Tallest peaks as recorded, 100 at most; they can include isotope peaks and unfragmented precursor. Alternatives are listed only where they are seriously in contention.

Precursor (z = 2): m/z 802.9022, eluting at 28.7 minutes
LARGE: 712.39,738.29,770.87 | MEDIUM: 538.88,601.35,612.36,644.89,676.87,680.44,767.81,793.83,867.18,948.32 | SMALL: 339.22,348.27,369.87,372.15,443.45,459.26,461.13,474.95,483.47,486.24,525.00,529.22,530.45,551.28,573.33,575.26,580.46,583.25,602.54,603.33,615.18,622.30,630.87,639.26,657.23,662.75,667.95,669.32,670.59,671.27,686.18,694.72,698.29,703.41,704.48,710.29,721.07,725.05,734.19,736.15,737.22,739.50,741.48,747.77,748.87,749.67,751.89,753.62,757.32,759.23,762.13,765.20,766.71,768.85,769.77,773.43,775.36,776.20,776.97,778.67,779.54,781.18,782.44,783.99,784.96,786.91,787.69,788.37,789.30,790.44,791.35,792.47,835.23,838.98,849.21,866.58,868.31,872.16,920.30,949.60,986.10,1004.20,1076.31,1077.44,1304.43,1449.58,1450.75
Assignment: [TMT6plex]-AAASAHPLQM[Oxidation]EAY
Certainty: 99%
PTMs: a TMT 6/10/11-plex tag on the N-terminus and oxidation on M10; Molecular formula: C67[13C]4H110N17[15N]O22S; Error: +1.9 ppm; Share of listed intensity explained: 42%; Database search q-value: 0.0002; Residues whose order the peaks leave open: A1-A5, P7-L8
Identified fragments: 538.88 (b_9^2); 601.35 (b_5); 602.54 (b_5 M+1); 612.36 (b_10^2); 657.23 (y_5); 676.87 (b_11^2); 710.29 (a_6); 712.39 (b_12^2); 738.29 (b_6); 793.83 (parent-18^2); 867.18 (y_7); 868.31 (y_7 M+1); 948.32 (b_8); 1076.31 (b_9); 1077.44 (b_9 M+1)

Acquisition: Sample: Homo sapiens. Sample details: run type: fraction series; material: hiPSC-derived pancreatic endocrine cells and adult pancreatic islets (mixed in TMT pool); extract: basic pH reversed-phase peptide fraction. Proteolysis was carried out with trypsin. Data were collected with CID fragmentation on Orbitrap Fusion. Fragment masses are of low resolution, good to about 0.5 m/z.